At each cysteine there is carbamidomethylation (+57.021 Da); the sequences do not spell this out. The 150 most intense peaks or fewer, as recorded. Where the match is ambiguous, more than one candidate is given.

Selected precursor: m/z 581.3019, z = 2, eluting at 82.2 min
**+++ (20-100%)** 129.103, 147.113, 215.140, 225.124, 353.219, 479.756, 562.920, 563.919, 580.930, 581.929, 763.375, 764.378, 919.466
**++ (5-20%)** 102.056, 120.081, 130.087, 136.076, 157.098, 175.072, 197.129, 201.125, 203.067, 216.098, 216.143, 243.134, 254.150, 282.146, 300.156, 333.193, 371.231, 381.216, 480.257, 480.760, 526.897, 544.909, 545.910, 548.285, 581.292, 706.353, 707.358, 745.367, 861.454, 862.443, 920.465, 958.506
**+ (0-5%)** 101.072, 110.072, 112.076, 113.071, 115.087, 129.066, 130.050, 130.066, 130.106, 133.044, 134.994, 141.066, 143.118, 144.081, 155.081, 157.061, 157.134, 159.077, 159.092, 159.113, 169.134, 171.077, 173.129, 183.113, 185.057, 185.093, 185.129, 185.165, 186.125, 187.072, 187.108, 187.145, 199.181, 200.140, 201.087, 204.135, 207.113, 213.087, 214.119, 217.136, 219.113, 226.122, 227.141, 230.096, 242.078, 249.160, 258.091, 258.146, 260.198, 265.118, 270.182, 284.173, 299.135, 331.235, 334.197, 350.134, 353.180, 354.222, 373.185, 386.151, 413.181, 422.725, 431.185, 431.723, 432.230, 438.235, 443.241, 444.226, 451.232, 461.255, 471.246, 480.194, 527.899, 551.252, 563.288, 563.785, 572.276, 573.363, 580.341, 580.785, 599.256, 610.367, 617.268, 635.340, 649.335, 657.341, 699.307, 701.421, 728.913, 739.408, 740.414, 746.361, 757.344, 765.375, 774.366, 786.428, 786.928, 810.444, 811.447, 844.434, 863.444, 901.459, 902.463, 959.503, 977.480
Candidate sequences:
#1 ELGVGGTSQWK 0.99
Modified residues: none | Elemental formula: C51H80N14O17 | Error: +5.7 ppm | Share of listed intensity explained: 47% | Bond coverage: 9 of 10 | Taxon: Homo sapiens | Observed mass: 1160.589 Da | Residues the ladder does not order: E1-L2
Assigned peaks: imm(Q) at 101.072 | a1 at 102.056 | y1-H2O at 129.103 | y1-NH3 at 130.087 | int GT-H2O at 141.066 | y1 at 147.113 | int GV at 157.098 | int GT at 159.077 | imm(W) at 159.092 | int GVG at 214.119 | a2 at 215.140 | int SQ at 216.098 | a2 13C at 216.143 | b2-H2O at 225.124 | b2 at 243.134 | int LGV at 270.182 | b3-H2O at 282.146 | b3 at 300.156 | y2 at 333.193 | y2 13C at 334.197 | y7-H2O++ at 373.185 | b4-H2O at 381.216 | y8-H2O++ at 422.725 | y8++ at 431.723 | b5-H2O at 438.235 | y3-H2O at 443.241 | y3-NH3 at 444.226 | y9-H2O++ at 451.232 | y3 at 461.255 | y4 at 548.285 | y5 at 649.335 | y6 at 706.353 | y6 13C at 707.358 | y7-H2O at 745.367 | y7 at 763.375 | y7 13C at 764.378 | y7 13C2 at 765.375 | y8-H2O at 844.434 | y8 at 862.443 | y8 13C at 863.444 | y9-H2O at 901.459 | y9-H2O 13C at 902.463 | y9 at 919.466 | y9 13C at 920.465

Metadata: The sample was taken from Homo sapiens. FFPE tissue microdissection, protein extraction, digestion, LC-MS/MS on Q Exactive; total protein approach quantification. Sample details: material: colorectal tissue, microdissected cells (FFPE); clinical group: adenoma. For these spectra the fragmentation method was HCD.